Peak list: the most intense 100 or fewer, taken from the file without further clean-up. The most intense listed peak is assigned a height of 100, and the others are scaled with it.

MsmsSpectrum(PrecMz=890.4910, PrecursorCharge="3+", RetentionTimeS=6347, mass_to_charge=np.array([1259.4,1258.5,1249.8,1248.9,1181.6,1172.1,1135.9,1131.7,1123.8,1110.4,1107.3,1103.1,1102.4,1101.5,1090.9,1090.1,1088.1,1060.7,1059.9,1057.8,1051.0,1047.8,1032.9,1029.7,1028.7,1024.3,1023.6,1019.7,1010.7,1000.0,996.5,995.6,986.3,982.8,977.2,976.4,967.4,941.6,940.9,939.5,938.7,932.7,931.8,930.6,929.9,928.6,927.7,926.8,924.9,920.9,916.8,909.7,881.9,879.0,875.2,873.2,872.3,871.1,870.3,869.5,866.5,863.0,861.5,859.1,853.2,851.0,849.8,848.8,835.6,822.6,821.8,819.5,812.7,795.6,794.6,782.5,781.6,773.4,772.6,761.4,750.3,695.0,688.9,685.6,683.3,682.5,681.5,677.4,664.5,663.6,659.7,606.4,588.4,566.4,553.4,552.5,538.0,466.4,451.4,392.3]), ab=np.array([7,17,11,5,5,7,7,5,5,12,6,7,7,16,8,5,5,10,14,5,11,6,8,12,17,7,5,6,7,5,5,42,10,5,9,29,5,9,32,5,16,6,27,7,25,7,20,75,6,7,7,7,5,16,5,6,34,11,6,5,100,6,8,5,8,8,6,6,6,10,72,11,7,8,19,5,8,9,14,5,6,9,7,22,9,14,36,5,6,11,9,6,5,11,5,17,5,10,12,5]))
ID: LTLYDIAHTPGVAADLSHIETK(+304.21) [0.99]
Theoretical neutral mass: 2668.4397 Da
Intensity explained: 37%
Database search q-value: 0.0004
Measured neutral mass: 2668.451 Da
Ion assignments:
- y13^2+, 821.8
- y3, 681.5
- y14^2+, 872.3
- y15^2+, 940.9
- y16^2+, 976.4
- y5 or y15-18^2+, 931.8
- y4, 794.6
- y2, 552.5
- b9, 1028.7
- b18^2+, 938.7
- b20^2+, 1059.9
- y3 13C, 682.5
- y1, 451.4
- b21^2+, 1110.4
- b9 13C, 1029.7
- y20^3+, 819.5
- b19-18^2+, 986.3
- y5^2+, 466.4
- y9^2+, 659.7
- y10^2+, 695.0
- y21^3+, 853.2
- y4 13C, 795.6
- y17^2+, 1032.9
- b5, 606.4
- b5-18, 588.4
- y2 13C, 553.4

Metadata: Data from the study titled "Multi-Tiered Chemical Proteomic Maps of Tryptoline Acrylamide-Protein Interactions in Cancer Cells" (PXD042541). Source organism: Homo sapiens. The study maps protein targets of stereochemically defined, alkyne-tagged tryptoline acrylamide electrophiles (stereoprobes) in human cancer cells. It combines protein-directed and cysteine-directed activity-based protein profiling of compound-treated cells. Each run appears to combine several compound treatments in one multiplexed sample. Conditions of this sample: strain: Ramos; material: cells. enzyme=trypsin. MS/MS fragmentation: CID. Fragment masses are of low resolution, good to about 0.5 m/z.